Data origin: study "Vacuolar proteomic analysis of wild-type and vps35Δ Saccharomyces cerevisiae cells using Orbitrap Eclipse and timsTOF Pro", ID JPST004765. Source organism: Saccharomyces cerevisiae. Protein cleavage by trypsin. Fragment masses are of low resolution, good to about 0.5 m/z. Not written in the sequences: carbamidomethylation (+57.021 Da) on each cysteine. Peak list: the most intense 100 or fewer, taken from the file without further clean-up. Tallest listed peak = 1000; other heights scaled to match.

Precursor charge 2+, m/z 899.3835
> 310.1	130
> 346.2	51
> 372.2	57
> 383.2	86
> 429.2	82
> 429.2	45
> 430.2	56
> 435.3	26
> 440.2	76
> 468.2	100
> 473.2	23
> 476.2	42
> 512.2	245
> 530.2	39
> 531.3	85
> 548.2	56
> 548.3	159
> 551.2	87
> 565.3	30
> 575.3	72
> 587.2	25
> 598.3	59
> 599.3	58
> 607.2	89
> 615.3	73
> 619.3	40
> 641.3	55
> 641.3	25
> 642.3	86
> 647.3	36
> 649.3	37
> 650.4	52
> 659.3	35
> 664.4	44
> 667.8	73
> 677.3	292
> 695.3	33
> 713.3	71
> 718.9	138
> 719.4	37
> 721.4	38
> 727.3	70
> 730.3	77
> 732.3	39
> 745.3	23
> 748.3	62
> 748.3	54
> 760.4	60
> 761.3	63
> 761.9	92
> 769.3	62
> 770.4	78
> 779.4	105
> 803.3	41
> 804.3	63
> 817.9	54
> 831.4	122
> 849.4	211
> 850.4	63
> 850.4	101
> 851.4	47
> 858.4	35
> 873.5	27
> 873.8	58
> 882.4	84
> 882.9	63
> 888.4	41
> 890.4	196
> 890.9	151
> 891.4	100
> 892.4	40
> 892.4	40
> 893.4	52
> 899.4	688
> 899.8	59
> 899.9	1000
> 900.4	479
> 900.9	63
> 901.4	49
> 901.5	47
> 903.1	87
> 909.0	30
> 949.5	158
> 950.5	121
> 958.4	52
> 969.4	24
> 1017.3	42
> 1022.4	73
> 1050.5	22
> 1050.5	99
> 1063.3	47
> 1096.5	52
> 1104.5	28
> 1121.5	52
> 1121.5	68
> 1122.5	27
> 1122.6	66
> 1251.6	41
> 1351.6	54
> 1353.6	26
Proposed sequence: EESTTEATGNESQDATK
Certainty: firm
Mods: none
Theoretical neutral mass: 1796.7548 Da
Precursor error: -1.3 ppm
Share of listed intensity explained: 25%
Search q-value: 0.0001
Source protein: Nucleoporin NUP2 (NUP2, P32499)
Position in protein: 570-586
Protein's organism: Saccharomyces cerevisiae
Residues whose order the peaks leave open: N10-E11, S12-K17
Assigned peaks: 346.2 (b3) | 429.2 (b4-H2O) | 530.2 (b5-H2O) | 548.3 (b5) | 649.3 (y6) | 659.3 (b6-H2O) | 677.3 (b6) | 730.3 (b7-H2O) | 748.3 (b7) | 760.4 (y7-H2O) | 770.4 (y15++) | 831.4 (b8-H2O) | 849.4 (b8) | 850.4 (b8 M+1) | 888.4 (b9-H2O) | 890.4 (parent-H2O++) | 892.4 (y8) | 949.5 (y9) | 950.5 (y9 M+1) | 1050.5 (y10) | 1104.5 (y11-NH3) | 1121.5 (y11) | 1122.5 (y11 M+1) | 1351.6 (y13)